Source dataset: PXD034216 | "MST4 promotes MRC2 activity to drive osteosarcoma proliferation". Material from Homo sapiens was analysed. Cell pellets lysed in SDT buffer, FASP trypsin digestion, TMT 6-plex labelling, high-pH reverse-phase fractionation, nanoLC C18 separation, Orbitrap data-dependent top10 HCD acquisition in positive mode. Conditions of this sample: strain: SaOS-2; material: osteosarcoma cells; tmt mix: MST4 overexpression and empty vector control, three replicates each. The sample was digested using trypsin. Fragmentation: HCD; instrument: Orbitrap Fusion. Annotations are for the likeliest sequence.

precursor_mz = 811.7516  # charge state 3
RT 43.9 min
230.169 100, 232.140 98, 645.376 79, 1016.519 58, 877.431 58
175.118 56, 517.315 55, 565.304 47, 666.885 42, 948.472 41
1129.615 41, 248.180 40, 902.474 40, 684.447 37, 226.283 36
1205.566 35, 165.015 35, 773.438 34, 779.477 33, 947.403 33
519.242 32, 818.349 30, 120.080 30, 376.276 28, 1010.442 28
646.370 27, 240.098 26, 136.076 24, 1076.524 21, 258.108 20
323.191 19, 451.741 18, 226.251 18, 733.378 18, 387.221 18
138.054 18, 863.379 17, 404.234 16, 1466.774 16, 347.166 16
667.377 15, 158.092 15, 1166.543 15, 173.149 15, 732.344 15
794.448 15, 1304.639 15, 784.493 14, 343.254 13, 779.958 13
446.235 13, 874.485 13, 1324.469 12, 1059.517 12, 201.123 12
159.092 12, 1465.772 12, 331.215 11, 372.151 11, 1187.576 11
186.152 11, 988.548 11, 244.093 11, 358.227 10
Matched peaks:
- 175.12: y1
- 232.14: y2
- 347.17: y3
- 446.24: y4
- 733.38: y7
- 877.43: y9
- 948.47: y10
- 1076.52: y11
- 1205.57: y12
- 1304.64: y13
- 404.23: b2
- 517.32: b3
- 645.38: b4
- 773.44: b5
- 902.47: b6
- 1016.52: b7
- 158.09: y1-NH3
- 874.49: a6
- 201.12: internal SL
- 240.10: internal QE-H2O
- 244.09: internal EN
- 258.11: internal QE
- 372.15: internal QEN
- 387.22: internal SSLV
- 230.17: cleaved tag
Ranking:
#1 [TMT6plex]-SSLQQENLVEQAGSSSLVN[Deamidated]GR | 99%
Chemical formula: C97[13C]4H170N29[15N]O39
Error: -0.7 ppm
Neutral mass: 2432.233 Da
Order not shown by the fragments: S1-S2, G13-S14, S15-L17